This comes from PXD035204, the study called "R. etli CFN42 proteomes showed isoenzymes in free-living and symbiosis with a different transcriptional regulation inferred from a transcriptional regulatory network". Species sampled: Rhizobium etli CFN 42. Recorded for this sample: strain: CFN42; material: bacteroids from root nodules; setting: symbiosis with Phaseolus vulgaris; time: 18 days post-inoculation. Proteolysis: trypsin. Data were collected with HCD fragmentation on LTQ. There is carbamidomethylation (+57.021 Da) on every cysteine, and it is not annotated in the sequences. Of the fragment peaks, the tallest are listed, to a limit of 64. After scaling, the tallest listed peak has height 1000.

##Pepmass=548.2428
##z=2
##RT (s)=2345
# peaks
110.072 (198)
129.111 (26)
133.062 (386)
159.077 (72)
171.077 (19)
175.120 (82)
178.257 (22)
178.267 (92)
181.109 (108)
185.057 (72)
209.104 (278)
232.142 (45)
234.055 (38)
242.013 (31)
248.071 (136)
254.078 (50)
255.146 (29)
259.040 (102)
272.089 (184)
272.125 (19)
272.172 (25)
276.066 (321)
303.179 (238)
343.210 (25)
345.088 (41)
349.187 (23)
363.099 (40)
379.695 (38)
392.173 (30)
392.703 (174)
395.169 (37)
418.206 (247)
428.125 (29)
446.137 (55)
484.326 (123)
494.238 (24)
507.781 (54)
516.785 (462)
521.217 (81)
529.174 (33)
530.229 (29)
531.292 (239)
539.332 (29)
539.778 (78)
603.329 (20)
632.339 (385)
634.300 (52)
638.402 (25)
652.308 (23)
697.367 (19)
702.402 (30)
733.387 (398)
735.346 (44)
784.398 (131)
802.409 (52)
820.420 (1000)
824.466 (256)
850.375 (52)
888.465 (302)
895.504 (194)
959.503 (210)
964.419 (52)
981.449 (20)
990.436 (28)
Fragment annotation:
  175.12 y1
  232.14 y2
  303.18 y3
  418.21 y4
  531.29 y5
  632.34 y6
  733.39 y7
  820.42 y8
  276.07 b2
  363.10 b3
  802.41 y8-H2O
  345.09 b3-H2O
  446.14 b4-H2O
  248.07 a2
Peptide: DCSTTIDAGR
Posterior probability: 99%
Mods: only the fixed ones
Elemental formula: C41H70N14O19S
Precursor error: +4.4 ppm
Share of listed intensity explained: 42%
Bonds covered: 8 of 9
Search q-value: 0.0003
Organism: Rhizobium etli
Measured neutral mass: 1094.471 Da
Probable co-eluting peptide: HAGEVM(+15.99)LAPR (2+, m/z 548.78): b2 209.10, y2 272.17, y3 343.21, b4 395.17, b5 494.24, y5 603.33, y6 702.40, y8 888.47, y9 959.50